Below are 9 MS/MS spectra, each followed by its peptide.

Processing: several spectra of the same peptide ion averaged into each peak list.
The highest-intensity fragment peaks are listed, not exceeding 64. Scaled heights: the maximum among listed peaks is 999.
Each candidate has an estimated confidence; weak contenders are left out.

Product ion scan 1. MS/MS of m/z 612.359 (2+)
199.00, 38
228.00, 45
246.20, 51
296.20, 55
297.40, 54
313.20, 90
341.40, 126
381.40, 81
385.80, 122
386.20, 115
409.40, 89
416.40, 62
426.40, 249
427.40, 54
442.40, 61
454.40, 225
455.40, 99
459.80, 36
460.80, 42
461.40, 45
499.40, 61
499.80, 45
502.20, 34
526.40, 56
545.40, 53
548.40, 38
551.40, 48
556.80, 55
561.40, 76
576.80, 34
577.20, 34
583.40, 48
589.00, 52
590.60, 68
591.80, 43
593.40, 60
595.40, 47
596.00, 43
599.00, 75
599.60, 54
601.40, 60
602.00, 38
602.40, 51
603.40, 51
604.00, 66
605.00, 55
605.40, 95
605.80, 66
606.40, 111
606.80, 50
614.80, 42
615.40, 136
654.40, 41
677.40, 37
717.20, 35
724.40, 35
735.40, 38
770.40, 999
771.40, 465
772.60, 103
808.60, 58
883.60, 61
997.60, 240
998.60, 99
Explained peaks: 246.20 -> y2+ +AR, 416.40 -> y4+ +GL, 545.40 -> y5+ +E, 770.40 -> y7+ +PQ, 385.80 -> y7++, 883.60 -> y8+ +L, 997.60 -> y10+ +GG, 499.40 -> y10++, 341.40 -> b4+, 454.40 -> b5+ +L, 551.40 -> b6+ +P, 808.60 -> b8+ +QE, 313.20 -> a4+, 426.40 -> a5+, 771.40 -> y7+ isotope, 998.60 -> y10+ isotope
Ranked matches:
  LLGGLPQEGLAR (confidence 0.99)
PTMs: none

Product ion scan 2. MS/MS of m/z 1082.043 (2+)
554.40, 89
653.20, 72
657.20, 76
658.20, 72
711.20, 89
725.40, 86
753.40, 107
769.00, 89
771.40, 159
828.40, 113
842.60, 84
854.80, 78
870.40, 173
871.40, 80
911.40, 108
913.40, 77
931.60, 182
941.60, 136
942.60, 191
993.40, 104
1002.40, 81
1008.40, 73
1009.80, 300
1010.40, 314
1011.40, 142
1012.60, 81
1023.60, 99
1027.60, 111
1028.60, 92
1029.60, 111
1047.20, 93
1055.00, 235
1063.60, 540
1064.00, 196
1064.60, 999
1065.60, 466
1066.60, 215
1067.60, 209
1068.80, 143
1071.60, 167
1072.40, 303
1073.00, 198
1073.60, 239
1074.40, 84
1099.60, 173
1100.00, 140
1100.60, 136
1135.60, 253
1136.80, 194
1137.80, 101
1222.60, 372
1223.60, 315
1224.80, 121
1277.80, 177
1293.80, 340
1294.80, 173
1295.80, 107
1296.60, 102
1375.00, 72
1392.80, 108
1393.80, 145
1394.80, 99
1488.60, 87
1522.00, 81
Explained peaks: 554.40 -> y4+, 1064.60 -> y8+, 1135.60 -> y9+ +A, 1222.60 -> y10+ +S, 1293.80 -> y11+ +A, 1392.80 -> y12+ +V, 771.40 -> b8+, 870.40 -> b9+ +V, 941.60 -> b10+ +A, 1099.60 -> b12+ +SA, 753.40 -> b8-H2O+, 913.40 -> a10+, 1071.60 -> a12+, 1073.00 -> precursor-H2O++, 871.40 -> b9+ isotope, 1065.60 -> y8+ isotope, 1223.60 -> y10+ isotope, 1294.80 -> y11+ isotope
Ranked matches:
  IVGGDEAEVASAPWQVMLYK (confidence 0.90)
PTMs: none

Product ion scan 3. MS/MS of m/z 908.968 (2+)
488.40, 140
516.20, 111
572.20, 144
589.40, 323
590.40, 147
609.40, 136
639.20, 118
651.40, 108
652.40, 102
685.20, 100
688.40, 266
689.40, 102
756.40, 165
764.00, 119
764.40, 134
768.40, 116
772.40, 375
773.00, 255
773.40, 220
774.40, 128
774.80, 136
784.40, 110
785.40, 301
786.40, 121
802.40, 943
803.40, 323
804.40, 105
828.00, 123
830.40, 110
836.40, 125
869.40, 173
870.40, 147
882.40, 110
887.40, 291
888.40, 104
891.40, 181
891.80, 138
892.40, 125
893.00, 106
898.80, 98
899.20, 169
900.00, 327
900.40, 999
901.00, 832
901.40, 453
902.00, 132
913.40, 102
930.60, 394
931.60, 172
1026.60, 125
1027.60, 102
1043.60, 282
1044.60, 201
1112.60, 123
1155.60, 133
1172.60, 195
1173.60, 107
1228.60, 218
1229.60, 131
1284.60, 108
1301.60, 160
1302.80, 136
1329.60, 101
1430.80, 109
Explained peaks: 488.40 -> y4+, 589.40 -> y5+ +T, 688.40 -> y6+ +V, 802.40 -> y7+ +N, 930.60 -> y8+ +K, 1043.60 -> y9+ +L, 1172.60 -> y10+ +E, 651.40 -> y11++ +E, 1430.80 -> y12+ +E, 772.40 -> y13++ +L, 516.20 -> b5+, 887.40 -> b8+ +EEL, 1228.60 -> b11+ +KNV, 1329.60 -> b12+ +T, 784.40 -> y7-H2O+, 785.40 -> y7-NH3+, 1026.60 -> y9-NH3+, 1155.60 -> y10-NH3+, 869.40 -> b8-H2O+, 1112.60 -> b10-NH3+, 1301.60 -> y11+ or a12+, 900.00 -> precursor-H2O++, 590.40 -> y5+ isotope, 689.40 -> y6+ isotope, 786.40 -> y7-NH3+ isotope, 803.40 -> y7+ isotope, 888.40 -> b8+ isotope, 931.60 -> y8+ isotope, 1027.60 -> y9-NH3+ isotope, 1044.60 -> y9+ isotope, 1173.60 -> y10+ isotope, 1229.60 -> b11+ isotope
Ranked matches:
  ASDLEEELKNVTNNLK (confidence 0.99)
PTMs: none

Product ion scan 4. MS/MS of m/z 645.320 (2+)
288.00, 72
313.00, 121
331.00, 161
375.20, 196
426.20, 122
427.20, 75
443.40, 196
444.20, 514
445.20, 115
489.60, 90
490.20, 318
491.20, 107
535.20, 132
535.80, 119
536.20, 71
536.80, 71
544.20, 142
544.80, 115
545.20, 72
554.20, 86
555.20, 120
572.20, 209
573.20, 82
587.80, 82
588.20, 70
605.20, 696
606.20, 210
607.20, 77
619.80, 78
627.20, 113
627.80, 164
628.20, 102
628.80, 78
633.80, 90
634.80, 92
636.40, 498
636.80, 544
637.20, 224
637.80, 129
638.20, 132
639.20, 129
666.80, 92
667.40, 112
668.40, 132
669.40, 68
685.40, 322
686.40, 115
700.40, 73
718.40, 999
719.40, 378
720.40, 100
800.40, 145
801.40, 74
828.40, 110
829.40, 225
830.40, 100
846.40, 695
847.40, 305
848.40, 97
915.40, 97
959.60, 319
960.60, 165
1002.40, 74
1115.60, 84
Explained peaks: 288.00 -> y2+ +LR, 375.20 -> y3+ +S, 490.20 -> y4+ +D, 605.20 -> y5+ +D, 718.40 -> y6+ +L, 846.40 -> y7+ +Q, 959.60 -> y8+ +L, 587.80 -> y10++ +SQ, 331.00 -> b3+ +DSQ, 444.20 -> b4+ +L, 572.20 -> b5+ +Q, 685.40 -> b6+ +L, 800.40 -> b7+ +D, 915.40 -> b8+ +D, 1002.40 -> b9+ +S, 1115.60 -> b10+ +L, 588.20 -> y5-NH3+, 700.40 -> y6-H2O+, 828.40 -> y7-H2O+, 829.40 -> y7-NH3+, 313.00 -> b3-H2O+, 426.20 -> b4-H2O+, 554.20 -> b5-H2O+, 555.20 -> b5-NH3+, 667.40 -> b6-H2O+, 544.20 -> y9++ or a5+, 636.40 -> precursor-H2O++, 445.20 -> b4+ isotope, 491.20 -> y4+ isotope, 573.20 -> b5+ isotope, 606.20 -> y5+ isotope, 686.40 -> b6+ isotope, 719.40 -> y6+ isotope, 801.40 -> b7+ isotope, 830.40 -> y7-NH3+ isotope, 847.40 -> y7+ isotope, 960.60 -> y8+ isotope
Ranked matches:
  DSQLQLDDSLR (confidence 0.99)
PTMs: none

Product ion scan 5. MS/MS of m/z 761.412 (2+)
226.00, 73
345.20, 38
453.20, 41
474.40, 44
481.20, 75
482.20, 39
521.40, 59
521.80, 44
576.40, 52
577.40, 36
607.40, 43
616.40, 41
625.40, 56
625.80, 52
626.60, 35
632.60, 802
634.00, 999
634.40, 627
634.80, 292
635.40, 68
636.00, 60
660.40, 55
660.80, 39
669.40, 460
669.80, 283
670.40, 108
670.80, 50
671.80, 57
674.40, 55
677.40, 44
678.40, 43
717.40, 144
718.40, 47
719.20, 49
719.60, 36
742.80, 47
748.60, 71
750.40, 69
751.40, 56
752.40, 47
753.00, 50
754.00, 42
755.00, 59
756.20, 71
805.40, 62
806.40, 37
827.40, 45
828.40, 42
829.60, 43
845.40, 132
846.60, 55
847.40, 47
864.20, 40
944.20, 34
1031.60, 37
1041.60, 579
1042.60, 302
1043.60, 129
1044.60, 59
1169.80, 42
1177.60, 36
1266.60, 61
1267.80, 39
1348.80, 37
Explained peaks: 345.20 -> y3+ +GIR, 717.40 -> y6+ +GWE, 845.40 -> y7+ +Q, 1041.60 -> y9+ +PV, 521.40 -> y9++, 1266.60 -> y11+ +PQ, 634.00 -> y11++, 669.40 -> y12++ +A, 481.20 -> b5+, 677.40 -> b7+ +PV, 805.40 -> b8+ +Q, 1177.60 -> b11+ +GWE, 827.40 -> y7-H2O+, 453.20 -> a5+, 718.40 -> y6+ isotope, 806.40 -> b8+ isotope, 846.60 -> y7+ isotope, 1042.60 -> y9+ isotope
Ranked matches:
  LAAPQPVQGWEGIR (confidence 0.99)
PTMs: none

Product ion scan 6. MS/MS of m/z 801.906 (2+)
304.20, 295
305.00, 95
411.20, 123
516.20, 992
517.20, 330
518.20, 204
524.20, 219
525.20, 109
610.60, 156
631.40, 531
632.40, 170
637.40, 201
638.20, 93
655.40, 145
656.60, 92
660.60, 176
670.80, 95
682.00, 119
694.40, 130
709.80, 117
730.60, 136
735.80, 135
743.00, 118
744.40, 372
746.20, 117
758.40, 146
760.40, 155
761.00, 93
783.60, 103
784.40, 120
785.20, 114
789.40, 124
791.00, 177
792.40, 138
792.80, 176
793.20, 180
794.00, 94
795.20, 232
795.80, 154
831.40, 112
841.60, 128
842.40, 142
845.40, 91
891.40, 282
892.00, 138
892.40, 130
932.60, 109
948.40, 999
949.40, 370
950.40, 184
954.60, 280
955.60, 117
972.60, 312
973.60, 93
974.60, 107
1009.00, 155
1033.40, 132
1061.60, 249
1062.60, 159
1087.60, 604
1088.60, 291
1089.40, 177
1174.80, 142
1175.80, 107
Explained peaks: 304.20 -> y2+ +ER, 516.20 -> y4+ +PD, 631.40 -> y5+ +D, 744.40 -> y6+ +L, 891.40 -> y7+ +M[Oxidation], 948.40 -> y8+ +G, 1061.60 -> y9+ +L, 655.40 -> b6+, 972.60 -> b9+ +GM[Oxidation]L, 1087.60 -> b10+ +D, 411.20 -> b4-H2O+, 694.40 -> b7-H2O+, 954.60 -> b9-H2O+, 637.40 -> b6-H2O+ or y11++, 793.20 -> precursor-H2O++, 517.20 -> y4+ isotope, 632.40 -> y5+ isotope, 949.40 -> y8+ isotope, 955.60 -> b9-H2O+ isotope, 973.60 -> b9+ isotope, 1062.60 -> y9+ isotope, 1088.60 -> b10+ isotope
Ranked matches:
  ELSVLLGM[Oxidation]LDPDER (confidence 0.99)
PTMs: oxidation on M8

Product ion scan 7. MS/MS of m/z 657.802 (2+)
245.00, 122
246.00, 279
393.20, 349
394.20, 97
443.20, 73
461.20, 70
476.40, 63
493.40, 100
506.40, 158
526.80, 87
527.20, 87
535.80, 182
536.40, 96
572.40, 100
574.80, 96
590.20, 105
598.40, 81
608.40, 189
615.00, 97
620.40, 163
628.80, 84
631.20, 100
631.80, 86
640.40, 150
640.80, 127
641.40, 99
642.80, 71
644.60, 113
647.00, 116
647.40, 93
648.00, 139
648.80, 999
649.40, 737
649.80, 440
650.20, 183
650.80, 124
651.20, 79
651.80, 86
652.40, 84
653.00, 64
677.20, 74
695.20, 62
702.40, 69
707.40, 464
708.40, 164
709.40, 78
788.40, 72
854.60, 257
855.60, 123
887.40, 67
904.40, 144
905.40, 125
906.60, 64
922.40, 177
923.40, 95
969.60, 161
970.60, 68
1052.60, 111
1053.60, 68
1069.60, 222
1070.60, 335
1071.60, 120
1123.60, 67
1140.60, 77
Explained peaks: 246.00 -> y2+ +AR, 393.20 -> y3+ +F, 506.40 -> y4+ +L, 620.40 -> y5+ +N, 707.40 -> y6+ +S, 854.60 -> y7+ +F, 969.60 -> y8+ +D, 1070.60 -> y9+ +T, 535.80 -> y9++, 245.00 -> b2+ +DE, 461.20 -> b4+ +TD, 608.40 -> b5+ +F, 695.20 -> b6+ +S, 922.40 -> b8+ +NL, 1069.60 -> b9+ +F, 1140.60 -> b10+ +A, 476.40 -> y8-H2O++, 443.20 -> b4-H2O+, 590.20 -> b5-H2O+, 677.20 -> b6-H2O+, 904.40 -> b8-H2O+, 1123.60 -> b10-NH3+, 1052.60 -> y9-H2O+ or b9-NH3+, 648.80 -> precursor-H2O++, 394.20 -> y3+ isotope, 708.40 -> y6+ isotope, 855.60 -> y7+ isotope, 923.40 -> b8+ isotope, 970.60 -> y8+ isotope, 1071.60 -> y9+ isotope
Ranked matches:
  DETDFSNLFAR (confidence 0.99)
PTMs: none

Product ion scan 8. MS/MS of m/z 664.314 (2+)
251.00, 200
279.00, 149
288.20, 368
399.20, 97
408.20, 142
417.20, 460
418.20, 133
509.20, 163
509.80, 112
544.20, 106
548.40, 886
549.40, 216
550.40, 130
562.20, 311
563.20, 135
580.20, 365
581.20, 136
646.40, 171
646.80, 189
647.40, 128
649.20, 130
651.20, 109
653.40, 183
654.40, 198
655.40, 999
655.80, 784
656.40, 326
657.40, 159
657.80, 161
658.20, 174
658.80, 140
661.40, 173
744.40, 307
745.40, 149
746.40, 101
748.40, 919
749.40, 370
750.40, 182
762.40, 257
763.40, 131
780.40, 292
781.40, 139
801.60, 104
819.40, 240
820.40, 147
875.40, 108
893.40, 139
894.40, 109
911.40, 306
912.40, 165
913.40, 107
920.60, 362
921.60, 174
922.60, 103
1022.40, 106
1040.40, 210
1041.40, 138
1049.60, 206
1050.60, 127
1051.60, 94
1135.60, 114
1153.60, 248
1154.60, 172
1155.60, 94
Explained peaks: 288.20 -> y2+ +IR, 417.20 -> y3+ +E, 548.40 -> y4+ +M, 661.40 -> y5+ +L, 748.40 -> y6+ +S, 819.40 -> y7+ +A, 920.60 -> y8+ +T, 1049.60 -> y9+ +E, 279.00 -> b2+ +DY, 408.20 -> b3+ +E, 509.20 -> b4+ +T, 580.20 -> b5+ +A, 780.40 -> b7+ +SL, 911.40 -> b8+ +M, 1040.40 -> b9+ +E, 1153.60 -> b10+ +I, 399.20 -> y3-H2O+, 562.20 -> b5-H2O+, 649.20 -> b6-H2O+, 762.40 -> b7-H2O+, 893.40 -> b8-H2O+, 1022.40 -> b9-H2O+, 1135.60 -> b10-H2O+, 655.40 -> precursor-H2O++, 418.20 -> y3+ isotope, 549.40 -> y4+ isotope, 563.20 -> b5-H2O+ isotope, 581.20 -> b5+ isotope, 749.40 -> y6+ isotope, 763.40 -> b7-H2O+ isotope, 781.40 -> b7+ isotope, 820.40 -> y7+ isotope, 912.40 -> b8+ isotope, 921.60 -> y8+ isotope, 1041.40 -> b9+ isotope, 1050.60 -> y9+ isotope, 1154.60 -> b10+ isotope
Ranked matches:
  DYETASLMEIR (confidence 0.99)
PTMs: none

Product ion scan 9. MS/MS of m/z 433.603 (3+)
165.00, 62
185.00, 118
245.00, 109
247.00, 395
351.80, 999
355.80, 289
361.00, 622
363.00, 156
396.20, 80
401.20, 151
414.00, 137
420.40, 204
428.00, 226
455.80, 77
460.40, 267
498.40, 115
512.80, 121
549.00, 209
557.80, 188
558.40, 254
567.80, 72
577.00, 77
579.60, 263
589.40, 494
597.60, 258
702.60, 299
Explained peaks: 460.40 -> y4+, 589.40 -> y5+ +E, 702.60 -> y6+ +I, 351.80 -> y6++, 401.20 -> y7++ +V, 557.80 -> y10++ +VLT, 498.40 -> b5+, 597.60 -> b6+ +V, 355.80 -> b7++ +I, 420.40 -> b8++ +E, 455.80 -> b9++ +A, 512.80 -> b10++ +I, 577.00 -> b11++ +E, 549.00 -> y10-H2O++, 567.80 -> b11-H2O++, 428.00 -> precursor-H2O+++
Ranked matches:
  AIVLTVIEAIEK (confidence 0.90)
PTMs: none

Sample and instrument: Taxon: Danio rerio. Peptide fragmentation: CID. MS2 resolution: low (0.5 m/z tolerance).